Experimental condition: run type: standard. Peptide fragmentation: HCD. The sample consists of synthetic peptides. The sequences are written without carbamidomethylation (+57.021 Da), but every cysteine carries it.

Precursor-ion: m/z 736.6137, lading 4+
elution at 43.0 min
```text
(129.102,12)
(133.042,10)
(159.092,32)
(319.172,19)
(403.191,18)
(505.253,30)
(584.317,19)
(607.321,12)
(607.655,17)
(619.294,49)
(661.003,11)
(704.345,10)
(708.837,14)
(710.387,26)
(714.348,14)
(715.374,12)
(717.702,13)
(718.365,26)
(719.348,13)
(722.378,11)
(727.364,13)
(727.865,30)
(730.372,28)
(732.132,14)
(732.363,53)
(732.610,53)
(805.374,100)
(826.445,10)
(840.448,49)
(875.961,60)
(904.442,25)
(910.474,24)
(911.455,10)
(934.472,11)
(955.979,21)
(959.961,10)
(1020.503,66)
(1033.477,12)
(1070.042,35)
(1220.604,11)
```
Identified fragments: y3 +GSR at 319.172 | y4 +W at 505.253 | y5 +N at 619.294 | y6 +W at 805.374 | y6²⁺ at 403.191 | y7 +V at 904.442 | y8 +E at 1033.477 | b13²⁺ at 710.387 | b15²⁺ +PY at 840.448 | b16²⁺ +A at 875.961 | b16³⁺ at 584.317 | b17²⁺ +C at 955.979 | b18²⁺ +E at 1020.503 | b19²⁺ +V at 1070.042 | parent-NH3⁴⁺ at 732.363 | C(cam) immonium at 133.042 | W immonium at 159.092 | parent-NH3⁴⁺ iso1 at 732.610
Best hit: TLIIHGLQRNDTGPYACEVWNWGSR
Estimated probability: 0.90
PTMs: only the fixed ones; Formula: C130H195N39O38S; Mass error: +0.4 ppm; Matched intensity: 67%; Bonds covered: 9 of 24